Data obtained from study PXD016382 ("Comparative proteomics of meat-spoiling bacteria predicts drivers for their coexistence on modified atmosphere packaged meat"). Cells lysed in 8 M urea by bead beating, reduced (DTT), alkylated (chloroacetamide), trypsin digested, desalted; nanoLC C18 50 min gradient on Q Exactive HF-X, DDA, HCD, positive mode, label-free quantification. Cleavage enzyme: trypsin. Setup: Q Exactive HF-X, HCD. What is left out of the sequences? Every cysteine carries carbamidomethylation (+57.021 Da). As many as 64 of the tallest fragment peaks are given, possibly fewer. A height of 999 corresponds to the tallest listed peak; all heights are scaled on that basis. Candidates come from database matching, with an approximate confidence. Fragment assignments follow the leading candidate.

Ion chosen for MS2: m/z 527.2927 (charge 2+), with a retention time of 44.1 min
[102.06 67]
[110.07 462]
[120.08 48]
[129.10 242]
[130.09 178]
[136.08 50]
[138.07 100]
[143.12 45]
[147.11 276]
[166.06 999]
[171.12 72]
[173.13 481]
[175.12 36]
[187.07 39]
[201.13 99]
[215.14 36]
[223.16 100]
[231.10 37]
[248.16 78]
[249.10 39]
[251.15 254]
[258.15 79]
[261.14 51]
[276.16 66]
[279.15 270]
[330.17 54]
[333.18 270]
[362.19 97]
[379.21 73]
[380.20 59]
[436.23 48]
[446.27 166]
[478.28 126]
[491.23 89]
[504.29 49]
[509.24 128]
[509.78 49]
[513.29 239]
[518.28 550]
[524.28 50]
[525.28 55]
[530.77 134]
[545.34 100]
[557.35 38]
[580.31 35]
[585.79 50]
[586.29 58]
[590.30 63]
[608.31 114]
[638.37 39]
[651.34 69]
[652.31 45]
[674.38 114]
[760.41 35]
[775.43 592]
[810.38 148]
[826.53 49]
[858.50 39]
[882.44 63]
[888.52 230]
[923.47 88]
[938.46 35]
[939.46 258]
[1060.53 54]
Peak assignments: 147.11 -> y1+ | 276.16 -> y2+ | 333.18 -> y3+ | 446.27 -> y4+ | 545.34 -> y5+ | 674.38 -> y6+ | 775.43 -> y7+ | 888.52 -> y8+ | 166.06 -> b1+ | 279.15 -> b2+ | 380.20 -> b3+ | 509.24 -> b4+ | 608.31 -> b5+ | 129.10 -> y1-H2O+ | 130.09 -> y1-NH3+ | 258.15 -> y2-H2O+ | 379.21 -> y7-H2O++ | 261.14 -> b2-H2O+ | 362.19 -> b3-H2O+ | 491.23 -> b4-H2O+ | 590.30 -> b5-H2O+ | 760.41 -> b7-H2O+ | 138.07 -> a1+ | 251.15 -> a2+ | 580.31 -> a5+ | 518.28 -> precursor-H2O++ | 143.12 -> internal LG-CO | 171.12 -> internal LG | 187.07 -> internal GE | 215.14 -> internal LT | 231.10 -> internal TE | 330.17 -> internal TEV | 102.06 -> imm. E | 110.07 -> imm. H
Peptide matches:
* (+27.99)-HLTEVLGEK | 90%
PTMs: formylation on the N-terminus; Chemical formula: C46H76N12O16; Precursor mass error: +19.6 ppm; Backbone bonds with an ion: 8 of 8